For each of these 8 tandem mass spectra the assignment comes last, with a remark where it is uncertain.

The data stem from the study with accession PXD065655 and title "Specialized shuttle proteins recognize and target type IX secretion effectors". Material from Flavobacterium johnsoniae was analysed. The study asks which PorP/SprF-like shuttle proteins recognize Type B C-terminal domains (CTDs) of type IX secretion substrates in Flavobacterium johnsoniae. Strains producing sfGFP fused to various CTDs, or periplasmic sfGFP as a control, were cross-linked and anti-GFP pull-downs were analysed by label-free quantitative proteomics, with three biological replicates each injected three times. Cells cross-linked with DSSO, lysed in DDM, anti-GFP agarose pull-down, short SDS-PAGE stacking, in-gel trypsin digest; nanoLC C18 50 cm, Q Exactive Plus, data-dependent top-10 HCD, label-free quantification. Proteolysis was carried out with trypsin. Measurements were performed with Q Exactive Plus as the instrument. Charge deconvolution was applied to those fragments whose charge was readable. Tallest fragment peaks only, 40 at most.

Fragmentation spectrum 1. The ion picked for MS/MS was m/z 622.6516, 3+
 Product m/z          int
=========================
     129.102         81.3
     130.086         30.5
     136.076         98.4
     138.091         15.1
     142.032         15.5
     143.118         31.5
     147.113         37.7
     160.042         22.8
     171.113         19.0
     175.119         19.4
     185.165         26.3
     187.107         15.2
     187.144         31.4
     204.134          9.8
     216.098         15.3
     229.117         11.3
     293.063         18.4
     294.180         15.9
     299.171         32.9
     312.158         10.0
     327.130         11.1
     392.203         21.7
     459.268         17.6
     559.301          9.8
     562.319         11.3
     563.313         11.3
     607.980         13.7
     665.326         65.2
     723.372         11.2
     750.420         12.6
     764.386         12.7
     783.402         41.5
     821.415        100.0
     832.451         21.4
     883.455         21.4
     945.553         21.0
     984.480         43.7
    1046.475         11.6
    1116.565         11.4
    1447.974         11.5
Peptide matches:
- IKTNPNDVYGVGNAFEK	0.90
Monoisotopic mass: 1864.9319 Da | Mass error: +0.6 ppm | Backbone bonds with an ion: 6 of 16
Ions assigned: 147.113 [y1 +K], 665.326 [y6], 764.386 [y7 +V], 821.415 [y8 +G], 984.480 [y9 +Y], 783.402 [b7], 392.203 [b7++], 129.102 [y1-H2O], 130.086 [y1-NH3], 216.098 [int TN], 327.130 [int PND], 136.076 [Imm-Y]

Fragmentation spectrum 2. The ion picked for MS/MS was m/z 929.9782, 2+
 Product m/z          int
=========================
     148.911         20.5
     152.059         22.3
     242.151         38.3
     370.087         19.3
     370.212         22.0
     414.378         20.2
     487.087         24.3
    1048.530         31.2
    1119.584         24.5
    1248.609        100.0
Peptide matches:
- LQQQIEAGTSEEEIRK	0.90
Monoisotopic mass: 1857.9432 Da | Mass error: -0.7 ppm | Backbone bonds with an ion: 4 of 15 | Source protein: DUF1343 domain-containing protein (BKM63_23285, A0A1J7CDY7) | Taxon: Flavobacterium johnsoniae
Ions assigned: 1048.530 [y9], 1248.609 [y11 +EA], 242.151 [b2 +LQ], 370.212 [b3 +Q]

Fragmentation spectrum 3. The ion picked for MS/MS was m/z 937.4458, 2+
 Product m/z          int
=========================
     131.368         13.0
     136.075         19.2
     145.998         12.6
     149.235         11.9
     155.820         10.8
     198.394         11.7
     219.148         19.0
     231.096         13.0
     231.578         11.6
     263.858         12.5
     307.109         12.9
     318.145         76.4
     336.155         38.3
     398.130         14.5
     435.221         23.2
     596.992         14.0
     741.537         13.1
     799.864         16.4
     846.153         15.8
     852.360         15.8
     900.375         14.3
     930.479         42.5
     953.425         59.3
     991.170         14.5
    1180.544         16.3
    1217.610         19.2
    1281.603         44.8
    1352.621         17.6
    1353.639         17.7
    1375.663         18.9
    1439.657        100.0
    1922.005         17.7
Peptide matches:
- STFVSATNITM(ox)LNDSEK	0.90
Monoisotopic mass: 1872.8775 Da | Mass error: -0.2 ppm | Backbone bonds with an ion: 7 of 16 | Source protein: T9SS C-terminal target domain-containing protein (SAMN05444388_104392, A0A1M5N246) | Taxon: Flavobacterium johnsoniae
Ions assigned: 852.360 [y7], 953.425 [y8 +T], 1180.544 [y10 +NI], 1281.603 [y11 +T], 1352.621 [y12 +A], 1439.657 [y13 +S], 336.155 [b3 +STF], 435.221 [b4 +V], 1375.663 [y13-CH4SO], 318.145 [b3-H2O]

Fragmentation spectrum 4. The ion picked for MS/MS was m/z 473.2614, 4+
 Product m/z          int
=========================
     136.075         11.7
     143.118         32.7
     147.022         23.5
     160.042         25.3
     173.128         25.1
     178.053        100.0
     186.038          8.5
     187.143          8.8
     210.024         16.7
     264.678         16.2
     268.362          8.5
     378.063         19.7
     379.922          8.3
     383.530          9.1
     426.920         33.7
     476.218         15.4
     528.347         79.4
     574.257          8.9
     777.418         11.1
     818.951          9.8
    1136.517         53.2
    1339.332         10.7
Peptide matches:
- VTFREM(ox)ANNGLIPGVKK	0.60
Ions assigned: 528.347 [y5], 264.678 [y5++], 1136.517 [b10], 173.128 [a2]

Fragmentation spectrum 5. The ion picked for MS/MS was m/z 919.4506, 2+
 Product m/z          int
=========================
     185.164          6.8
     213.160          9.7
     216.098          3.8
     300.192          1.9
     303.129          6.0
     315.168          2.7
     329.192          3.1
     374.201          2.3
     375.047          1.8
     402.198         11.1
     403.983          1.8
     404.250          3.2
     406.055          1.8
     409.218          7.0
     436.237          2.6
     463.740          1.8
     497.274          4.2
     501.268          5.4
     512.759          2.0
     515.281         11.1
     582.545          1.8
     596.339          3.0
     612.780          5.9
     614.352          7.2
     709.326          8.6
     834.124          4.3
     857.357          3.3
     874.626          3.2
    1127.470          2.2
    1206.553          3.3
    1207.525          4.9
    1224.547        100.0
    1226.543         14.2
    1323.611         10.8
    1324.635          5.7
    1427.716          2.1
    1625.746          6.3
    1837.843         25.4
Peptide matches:
- IVSSQVPTTTDANDSFR	0.90
Monoisotopic mass: 1836.8854 Da | Mass error: +0.7 ppm | Backbone bonds with an ion: 6 of 16 | Source protein: Hypothetical lipoprotein (Fjoh_2510, A5FGY9) | Taxon: Flavobacterium johnsoniae
Ions assigned: 409.218 [y3 +SFR], 709.326 [y6 +AND], 1224.547 [y11], 612.780 [y11++], 1323.611 [y12 +V], 1625.746 [y15 +SSQ], 213.160 [b2 +IV], 300.192 [b3 +S], 515.281 [b5 +SQ], 614.352 [b6 +V], 1206.553 [y11-H2O], 1207.525 [y11-NH3], 497.274 [b5-H2O], 596.339 [b6-H2O], 185.164 [a2], 216.098 [int SQ], 303.129 [int SSQ], 315.168 [int SQV], 402.198 [int VSSQ]

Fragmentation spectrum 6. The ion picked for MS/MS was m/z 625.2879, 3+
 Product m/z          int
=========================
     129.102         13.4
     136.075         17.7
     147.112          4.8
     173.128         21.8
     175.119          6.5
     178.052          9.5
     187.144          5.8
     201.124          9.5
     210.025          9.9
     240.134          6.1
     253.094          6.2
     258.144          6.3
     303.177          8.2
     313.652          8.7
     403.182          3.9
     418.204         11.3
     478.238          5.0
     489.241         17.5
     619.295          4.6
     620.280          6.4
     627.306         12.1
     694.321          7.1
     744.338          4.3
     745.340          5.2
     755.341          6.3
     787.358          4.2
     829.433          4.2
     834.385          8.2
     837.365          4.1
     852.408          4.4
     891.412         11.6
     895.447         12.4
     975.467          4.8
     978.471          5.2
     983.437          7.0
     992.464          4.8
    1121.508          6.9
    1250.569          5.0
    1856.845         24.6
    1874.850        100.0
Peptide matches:
- TVWEMSM(ox)KDIIDM(ox)SR	0.40
- TVWEM(ox)SMKDIIDM(ox)SR	0.30
- TVWEM(ox)SM(ox)KDIIDMSR	0.20
Ions assigned (top candidate): 175.119 [y1 +R], 744.338 [y12++], 837.365 [y13++ +W], 201.124 [b2 +TV], 619.295 [b10++], 620.280 [y5-NH3], 173.128 [a2]

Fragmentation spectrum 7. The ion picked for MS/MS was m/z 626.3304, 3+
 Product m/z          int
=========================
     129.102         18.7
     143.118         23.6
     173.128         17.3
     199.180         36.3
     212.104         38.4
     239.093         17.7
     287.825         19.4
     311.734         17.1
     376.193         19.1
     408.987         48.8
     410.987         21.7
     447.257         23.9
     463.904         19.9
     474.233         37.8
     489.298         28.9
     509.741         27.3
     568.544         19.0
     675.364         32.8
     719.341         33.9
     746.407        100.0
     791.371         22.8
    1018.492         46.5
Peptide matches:
- M(ox)NKSELIDAIAADAGITK	0.90
Monoisotopic mass: 1875.9612 Da | Mass error: +4.4 ppm | Backbone bonds with an ion: 6 of 17
Ions assigned: 489.298 [y5], 675.364 [y7 +AD], 746.407 [y8 +A], 719.341 [b6], 474.233 [b8++ +ID], 1018.492 [b9 +A], 509.741 [b9++], 129.102 [y1-H2O]

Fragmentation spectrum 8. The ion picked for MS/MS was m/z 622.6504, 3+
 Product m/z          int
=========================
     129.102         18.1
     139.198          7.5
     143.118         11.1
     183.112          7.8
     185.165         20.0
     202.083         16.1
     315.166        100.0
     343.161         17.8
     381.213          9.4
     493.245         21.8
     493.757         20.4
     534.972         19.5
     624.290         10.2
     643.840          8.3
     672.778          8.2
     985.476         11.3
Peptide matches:
- KEGTTSTNPLKESFGNR	0.60
Ions assigned: 493.245 [y4], 315.166 [b3 +KEG], 643.840 [b12++]